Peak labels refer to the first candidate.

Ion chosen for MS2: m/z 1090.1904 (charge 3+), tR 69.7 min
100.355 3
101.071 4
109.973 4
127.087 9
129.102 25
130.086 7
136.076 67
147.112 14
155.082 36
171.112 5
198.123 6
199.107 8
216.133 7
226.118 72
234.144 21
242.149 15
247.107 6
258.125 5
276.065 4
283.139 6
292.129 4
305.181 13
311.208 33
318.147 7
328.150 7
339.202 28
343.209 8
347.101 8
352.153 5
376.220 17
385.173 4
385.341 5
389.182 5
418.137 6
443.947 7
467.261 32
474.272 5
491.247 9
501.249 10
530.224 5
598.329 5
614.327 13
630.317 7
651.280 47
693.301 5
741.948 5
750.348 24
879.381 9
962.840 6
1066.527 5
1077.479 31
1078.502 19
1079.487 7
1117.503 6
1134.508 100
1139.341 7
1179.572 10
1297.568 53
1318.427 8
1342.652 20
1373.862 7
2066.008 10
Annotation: y1 = 147.11; y2 = 234.14; y3 = 305.18; y4 = 376.22; y5 = 491.25; y6 = 651.28; y7 = 750.35; y8 = 879.38; y10 = 1077.48; y11 = 1134.51; y12 = 1297.57; b4 = 501.25; b5 = 614.33; b9 = 1066.53; b11 = 1342.65; y1-H2O = 129.10; y1-NH3 = 130.09; y11-NH3 = 1117.50; b2-H2O = 226.12; a2 = 216.13; internal-PG-CO = 127.09; internal-PG = 155.08; internal-PT-CO = 171.11; internal-PT = 199.11; internal-IQ = 242.15; internal-WA = 258.13; internal-C[Carbamidomethyl]D = 276.07; internal-QY = 292.13; internal-YPG = 318.15; internal-PTE = 328.15; internal-PGAI = 339.20; internal-C[Carbamidomethyl]DA = 347.10; internal-GPTE = 385.17; internal-YPGA = 389.18; internal-C[Carbamidomethyl]DAA = 418.14; internal-PGAIQ = 467.26; immonium Q = 101.07; immonium Y = 136.08
Best match: DKWAITTSYLYPGAIQYYGPTEVC[Carbamidomethyl]DAASK (99%)
PTMs: carbamidomethylation on C24 | Chemical formula: C149H218N34O47S | Calculated monoisotopic mass: 3267.5434 Da | Precursor error: +1.8 ppm | Explained intensity: 80% | From protein: Pyrophosphate--fructose 6-phosphate 1-phosphotransferase (pfp, A0A0B7GS32) | Residues the ladder does not order: D1-A4, T6-Y9, L10-Y11, P12-Y17, P20-T21

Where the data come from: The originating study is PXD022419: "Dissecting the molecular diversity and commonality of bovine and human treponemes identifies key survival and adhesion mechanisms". Sample details: material: cell pellet. Cleaved with trypsin. Which instrument? Q Exactive.